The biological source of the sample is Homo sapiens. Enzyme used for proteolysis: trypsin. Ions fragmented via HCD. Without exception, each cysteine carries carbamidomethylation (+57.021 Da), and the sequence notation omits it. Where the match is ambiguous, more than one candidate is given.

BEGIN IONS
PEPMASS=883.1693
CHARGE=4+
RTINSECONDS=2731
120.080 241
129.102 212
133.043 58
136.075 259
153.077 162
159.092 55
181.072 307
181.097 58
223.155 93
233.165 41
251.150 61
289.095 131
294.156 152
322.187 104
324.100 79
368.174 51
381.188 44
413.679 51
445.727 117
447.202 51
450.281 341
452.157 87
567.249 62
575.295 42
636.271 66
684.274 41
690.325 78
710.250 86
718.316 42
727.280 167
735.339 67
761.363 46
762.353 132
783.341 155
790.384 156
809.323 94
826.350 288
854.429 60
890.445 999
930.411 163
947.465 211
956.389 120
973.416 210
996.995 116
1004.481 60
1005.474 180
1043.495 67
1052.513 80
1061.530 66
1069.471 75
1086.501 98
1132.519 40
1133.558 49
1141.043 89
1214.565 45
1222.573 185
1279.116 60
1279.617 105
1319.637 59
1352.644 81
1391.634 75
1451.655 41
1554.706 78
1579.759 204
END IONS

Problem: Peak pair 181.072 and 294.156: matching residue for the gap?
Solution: Spacing 113.084 -> leucine or isoleucine (L/I), residue mass 113.084.

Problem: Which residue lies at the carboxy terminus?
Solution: K, lysine.

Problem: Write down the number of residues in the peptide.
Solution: A total of 28 residues.

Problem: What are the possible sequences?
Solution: (+43.01)-HISEGCVFIYCQVGEKPYWKDPNNDFRK
Confidence in the match: 99%

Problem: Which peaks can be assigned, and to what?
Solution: imm. F (120.080) | y1-18 (129.102) | imm. C(cam) (133.043) | imm. Y (136.075) | a1 (153.077) | imm. W (159.092) | b1 (181.072) | int. CQ (289.095) | b2 (294.156) | int. YC (324.100) | b3 (381.188) | b7^2 (413.679) | y7^2 (445.727) | int. PYW (447.202) | y3 (450.281) | int. YCQ (452.157) | b5 (567.249) | int. KPYW (575.295) | int. PYWKD (690.325) | b6 (727.280) | y12^2 (790.384) | b7 (826.350) | y13^2 (854.429) | y7 (890.445) | y15^2 (947.465) | b8 (973.416) | y16^2 (996.995) | y8 (1005.474) | y17-17^2 (1052.513) | b9 (1086.501) | y18-17^2 (1132.519) | y9 (1133.558) | y18^2 (1141.043) | y19^2 (1222.573) | y20^2 (1279.116) | y20^2 M+1 (1279.617) | y10 (1319.637) | y21^2 (1352.644) | y12 (1579.759)